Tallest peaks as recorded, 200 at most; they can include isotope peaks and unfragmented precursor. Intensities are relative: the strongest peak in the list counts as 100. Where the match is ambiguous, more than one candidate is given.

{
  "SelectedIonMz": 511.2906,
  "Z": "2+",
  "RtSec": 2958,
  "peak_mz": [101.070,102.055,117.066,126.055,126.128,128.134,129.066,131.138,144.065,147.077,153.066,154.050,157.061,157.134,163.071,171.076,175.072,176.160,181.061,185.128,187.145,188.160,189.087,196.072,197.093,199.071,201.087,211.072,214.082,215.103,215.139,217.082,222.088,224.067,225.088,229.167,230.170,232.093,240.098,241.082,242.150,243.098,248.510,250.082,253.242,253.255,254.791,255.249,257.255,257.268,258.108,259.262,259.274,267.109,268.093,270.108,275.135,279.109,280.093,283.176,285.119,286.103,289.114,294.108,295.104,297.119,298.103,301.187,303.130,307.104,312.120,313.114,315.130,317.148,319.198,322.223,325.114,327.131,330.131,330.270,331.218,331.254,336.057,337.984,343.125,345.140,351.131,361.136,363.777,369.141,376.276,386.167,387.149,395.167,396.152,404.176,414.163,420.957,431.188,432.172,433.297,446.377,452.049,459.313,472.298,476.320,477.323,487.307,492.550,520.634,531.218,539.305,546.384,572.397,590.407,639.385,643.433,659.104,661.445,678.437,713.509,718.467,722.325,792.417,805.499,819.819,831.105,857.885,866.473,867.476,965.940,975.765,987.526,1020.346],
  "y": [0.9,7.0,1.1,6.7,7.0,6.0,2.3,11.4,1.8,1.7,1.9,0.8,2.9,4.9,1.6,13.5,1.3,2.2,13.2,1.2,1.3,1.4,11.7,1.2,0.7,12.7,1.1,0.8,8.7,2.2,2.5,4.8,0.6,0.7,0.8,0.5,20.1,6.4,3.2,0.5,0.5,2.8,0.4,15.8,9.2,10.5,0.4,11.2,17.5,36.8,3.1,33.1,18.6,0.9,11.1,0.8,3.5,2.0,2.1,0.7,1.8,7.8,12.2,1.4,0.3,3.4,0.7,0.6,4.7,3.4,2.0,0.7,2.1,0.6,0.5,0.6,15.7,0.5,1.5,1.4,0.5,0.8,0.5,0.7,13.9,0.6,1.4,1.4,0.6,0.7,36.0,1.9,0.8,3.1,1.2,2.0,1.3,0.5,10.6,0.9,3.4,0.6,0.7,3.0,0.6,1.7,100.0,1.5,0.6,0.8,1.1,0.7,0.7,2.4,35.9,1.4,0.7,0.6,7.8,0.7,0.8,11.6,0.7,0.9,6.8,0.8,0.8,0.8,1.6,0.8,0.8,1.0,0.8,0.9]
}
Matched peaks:
* 101.07 = int. GA-CO
* 102.06 = a1
* 126.13 = tag reporter
* 128.13 = tag reporter
* 129.07 = int. GA
* 131.14 = tag reporter
* 147.08 = int. SS-CO
* 157.06 = int. SS-H2O
* 157.13 = int. AI-CO
* 175.07 = int. SS
* 185.13 = int. AI
* 187.15 = int. IT-CO
* 189.09 = a2
* 199.07 = b2-H2O
* 214.08 = int. SSG-H2O
* 215.14 = int. IT
* 217.08 = b2
* 230.17 = tag ion
* 232.09 = int. SSG
* 242.15 = int. GAI
* 286.10 = b3-H2O
* 303.13 = int. SSGA
* 322.22 = y4-H2O²⁺
* 343.13 = b4-H2O
* 361.14 = b4
* 376.28 = y1
* 404.18 = a5
* 414.16 = b5-H2O
* 432.17 = b5
* 459.31 = y2-H2O
* 477.32 = y2
* 572.40 = y3-H2O
* 590.41 = y3
* 643.43 = y4-H2O
* 661.45 = y4
* 718.47 = y5
* 805.50 = y6
Candidate: ESSGAITK(+229.16), 99%
PTMs: a TMT 6/10/11-plex tag on K8; Theoretical neutral mass: 1020.5654 Da; Mass error: +1.2 ppm; Explained intensity: 51%; Cleavages seen: 6 of 7; Neutral mass: 1020.567 Da; Order not fixed by the main ion series: E1-S2

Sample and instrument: Sample organism: Mytilus galloprovincialis. Recorded for this sample: material: oocytes; multiplexed conditions: seawater control, DMSO 1.5 M, ethylene glycol 1.5 M, each cryoprotectant with flash freezing or monitored slow freezing; fraction: 1. Peptides were generated by digestion with trypsin. Data were collected on LTQ Orbitrap Elite.